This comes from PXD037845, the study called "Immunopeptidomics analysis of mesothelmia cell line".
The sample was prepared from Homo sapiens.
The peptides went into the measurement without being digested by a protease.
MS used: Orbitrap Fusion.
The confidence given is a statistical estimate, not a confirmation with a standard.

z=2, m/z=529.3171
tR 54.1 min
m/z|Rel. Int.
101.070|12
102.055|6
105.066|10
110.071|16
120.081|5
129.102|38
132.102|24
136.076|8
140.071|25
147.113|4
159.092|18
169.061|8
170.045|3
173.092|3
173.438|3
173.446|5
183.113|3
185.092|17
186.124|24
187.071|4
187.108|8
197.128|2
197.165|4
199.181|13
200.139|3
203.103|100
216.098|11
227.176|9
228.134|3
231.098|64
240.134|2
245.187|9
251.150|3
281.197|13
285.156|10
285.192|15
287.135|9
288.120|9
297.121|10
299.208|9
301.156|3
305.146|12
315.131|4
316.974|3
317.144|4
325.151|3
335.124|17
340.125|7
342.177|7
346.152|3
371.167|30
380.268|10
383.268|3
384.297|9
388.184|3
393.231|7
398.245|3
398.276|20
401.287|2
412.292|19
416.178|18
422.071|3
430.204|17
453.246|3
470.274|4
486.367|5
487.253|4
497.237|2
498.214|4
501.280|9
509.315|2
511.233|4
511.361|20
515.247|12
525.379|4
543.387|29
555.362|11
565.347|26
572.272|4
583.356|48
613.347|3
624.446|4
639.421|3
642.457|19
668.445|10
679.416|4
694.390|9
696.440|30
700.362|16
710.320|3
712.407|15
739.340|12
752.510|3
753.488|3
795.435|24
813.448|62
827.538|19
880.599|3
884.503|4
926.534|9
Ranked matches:
1. TEGQVGKLLI: secure, 99%
PTMs: none | Precursor mass error: +1.6 ppm | Share of listed intensity explained: 46%
Matched peaks:
mz,ion
203.103,a2
231.098,b2
813.448,b8
543.387,y5
795.435,b8-H2O
132.102,y1
398.276,int. VGKL
642.457,y6
827.538,y8
412.292,int. GKLL
416.178,b4
700.362,b7
285.192,int. VGK
101.070,immonium Q
515.247,b5
297.121,int. EGQ-H2O
285.156,int. GQV
299.208,int. GKL
227.176,y2-H2O
926.534,b9
245.187,y2
288.120,b3
342.177,int. GQVG
102.055,immonium E
486.367,y4
315.131,int. EGQ
487.253,a5
572.272,b6
388.184,a4
753.488,y7-NH3
497.237,b5-H2O